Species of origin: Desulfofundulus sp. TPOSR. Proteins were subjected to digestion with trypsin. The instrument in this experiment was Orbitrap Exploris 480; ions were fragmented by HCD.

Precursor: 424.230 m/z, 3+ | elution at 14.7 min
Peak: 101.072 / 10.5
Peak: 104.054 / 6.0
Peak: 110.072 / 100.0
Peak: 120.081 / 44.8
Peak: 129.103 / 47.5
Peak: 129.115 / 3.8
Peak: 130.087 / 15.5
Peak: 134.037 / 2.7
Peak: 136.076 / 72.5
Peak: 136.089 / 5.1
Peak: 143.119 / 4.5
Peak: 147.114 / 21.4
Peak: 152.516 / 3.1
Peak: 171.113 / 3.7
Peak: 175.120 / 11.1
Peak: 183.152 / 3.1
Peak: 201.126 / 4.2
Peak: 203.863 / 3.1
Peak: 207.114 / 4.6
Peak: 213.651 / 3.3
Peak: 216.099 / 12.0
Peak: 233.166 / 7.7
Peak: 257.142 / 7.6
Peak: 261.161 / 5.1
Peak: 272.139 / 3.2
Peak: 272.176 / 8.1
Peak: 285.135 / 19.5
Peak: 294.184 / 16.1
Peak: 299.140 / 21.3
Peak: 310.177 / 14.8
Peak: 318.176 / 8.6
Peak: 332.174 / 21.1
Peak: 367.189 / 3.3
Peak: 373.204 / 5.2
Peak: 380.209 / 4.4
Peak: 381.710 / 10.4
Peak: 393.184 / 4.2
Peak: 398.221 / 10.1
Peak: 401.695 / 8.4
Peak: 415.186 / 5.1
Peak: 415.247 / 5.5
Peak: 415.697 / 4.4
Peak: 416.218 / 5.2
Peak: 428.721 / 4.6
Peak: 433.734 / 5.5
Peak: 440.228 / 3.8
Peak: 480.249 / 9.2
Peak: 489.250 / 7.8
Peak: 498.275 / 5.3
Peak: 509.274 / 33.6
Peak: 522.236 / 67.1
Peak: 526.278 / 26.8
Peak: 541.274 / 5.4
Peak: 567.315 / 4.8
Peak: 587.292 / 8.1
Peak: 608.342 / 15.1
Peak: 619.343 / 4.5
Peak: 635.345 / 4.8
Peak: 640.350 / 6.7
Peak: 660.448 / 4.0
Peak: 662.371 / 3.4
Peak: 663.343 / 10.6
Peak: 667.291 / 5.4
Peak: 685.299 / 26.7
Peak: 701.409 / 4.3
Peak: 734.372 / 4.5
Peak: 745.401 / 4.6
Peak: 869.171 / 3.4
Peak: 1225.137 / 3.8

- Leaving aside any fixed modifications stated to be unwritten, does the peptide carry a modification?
  Nope.

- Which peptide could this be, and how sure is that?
  HFIQHVSQFK, probability 99%

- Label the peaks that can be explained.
  immonium Q = 101.072; immonium H = 110.072; immonium F = 120.081; y1-H2O = 129.103; y1-NH3 = 130.087; y1 = 147.114; internal SQ = 216.099; internal FI-CO = 233.166; a2 = 257.142; internal FI = 261.161; b2 = 285.135; y2 = 294.184; b5^2 = 332.174; y6^2 = 373.204; b3-H2O = 380.209; b6^2 = 381.710; b3 = 398.221; b7-H2O^2 = 416.218; y7-NH3^2 = 428.721; b8-H2O^2 = 480.249; b8^2 = 489.250; y4 = 509.274; b4 = 526.278; y9^2 = 567.315; y5 = 608.342; a5 = 635.345; b5 = 663.343; y6 = 745.401